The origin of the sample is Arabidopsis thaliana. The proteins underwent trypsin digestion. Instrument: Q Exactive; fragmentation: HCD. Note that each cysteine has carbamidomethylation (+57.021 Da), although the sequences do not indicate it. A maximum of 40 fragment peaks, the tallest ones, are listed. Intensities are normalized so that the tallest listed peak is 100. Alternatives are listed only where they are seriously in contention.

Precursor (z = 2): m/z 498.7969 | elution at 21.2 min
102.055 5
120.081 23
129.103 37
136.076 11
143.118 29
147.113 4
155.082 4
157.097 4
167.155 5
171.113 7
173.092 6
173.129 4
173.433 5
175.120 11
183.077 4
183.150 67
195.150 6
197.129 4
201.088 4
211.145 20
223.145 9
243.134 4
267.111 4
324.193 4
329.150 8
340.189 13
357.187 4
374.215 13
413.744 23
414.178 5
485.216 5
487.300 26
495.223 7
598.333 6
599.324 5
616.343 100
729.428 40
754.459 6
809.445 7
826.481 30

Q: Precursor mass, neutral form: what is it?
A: The expression (m/z − 1.00728) × 2 evaluates to 995.579 Da.

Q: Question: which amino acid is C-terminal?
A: Arginine, i.e. R.

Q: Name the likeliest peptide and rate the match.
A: GIPIEIAQR [almost certain]

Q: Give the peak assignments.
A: 102.055: immonium E, 143.118: a2, 171.113: b2, 175.120: y1, 183.150: internal IP-CO, 211.145: internal IP, 243.134: internal IE, 340.189: internal PIE, 357.187: y3-NH3, 374.215: y3, 413.744: y7++, 487.300: y4, 598.333: y5-H2O, 616.343: y5, 729.428: y6, 826.481: y7

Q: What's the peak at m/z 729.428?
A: The peak at m/z 729.428 is the ion y6, which here means the last 6 residues (IEIAQR), charge 1+.

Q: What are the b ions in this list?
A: b2.